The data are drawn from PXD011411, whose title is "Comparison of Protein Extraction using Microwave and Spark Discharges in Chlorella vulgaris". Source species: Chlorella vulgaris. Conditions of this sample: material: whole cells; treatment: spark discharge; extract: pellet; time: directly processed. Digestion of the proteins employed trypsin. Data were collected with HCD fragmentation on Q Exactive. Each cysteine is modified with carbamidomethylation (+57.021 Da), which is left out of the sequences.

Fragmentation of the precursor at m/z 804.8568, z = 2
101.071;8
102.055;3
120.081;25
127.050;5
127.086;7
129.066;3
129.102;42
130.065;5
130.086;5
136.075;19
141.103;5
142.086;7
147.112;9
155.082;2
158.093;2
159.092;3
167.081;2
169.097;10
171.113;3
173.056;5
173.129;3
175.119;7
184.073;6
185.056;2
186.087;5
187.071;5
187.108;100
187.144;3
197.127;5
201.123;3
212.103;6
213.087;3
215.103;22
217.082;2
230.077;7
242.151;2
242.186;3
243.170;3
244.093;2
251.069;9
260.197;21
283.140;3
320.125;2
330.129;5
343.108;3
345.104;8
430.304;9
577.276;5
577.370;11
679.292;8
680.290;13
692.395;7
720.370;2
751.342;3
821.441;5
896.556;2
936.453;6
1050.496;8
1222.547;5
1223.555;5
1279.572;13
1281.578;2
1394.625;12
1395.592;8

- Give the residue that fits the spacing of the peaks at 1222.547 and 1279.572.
  A gap of 57.025 fits glycine (G), residue mass 57.021.

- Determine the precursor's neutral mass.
  A neutral mass of 1607.699 Da follows from (m/z − 1.00728) × 2.

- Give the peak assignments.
  y2 260.197
y4 430.304
y5 577.370
y6 692.395
y7 821.441
y8 936.453
y9 1050.496
y11 1222.547
y12 1279.572
y13 1394.625
b2 215.103
b3 330.129
y2-H2O 242.186
y2-NH3 243.170
a2 187.108
int GL 171.113
int DG 173.056
int DN 230.077
int DFG 320.125
int DND 345.104
E immonium 102.055
F immonium 120.081
y11 iso1 1223.555

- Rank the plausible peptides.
  DVDGGDNDEDFGLKL (prob. 99%)

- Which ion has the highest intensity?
  At m/z 187.108 the ion is a2, which denotes the first 2 residues (DV), charge 1+, minus CO.

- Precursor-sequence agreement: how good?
  Against the calculated m/z of 804.8548, the error is +2.4 ppm.

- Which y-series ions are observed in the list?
  y2, y4, y5, y6, y7, y8, y9, y11, y12 and y13.

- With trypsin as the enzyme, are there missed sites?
  Cleavage was missed after K14, for a total of 1.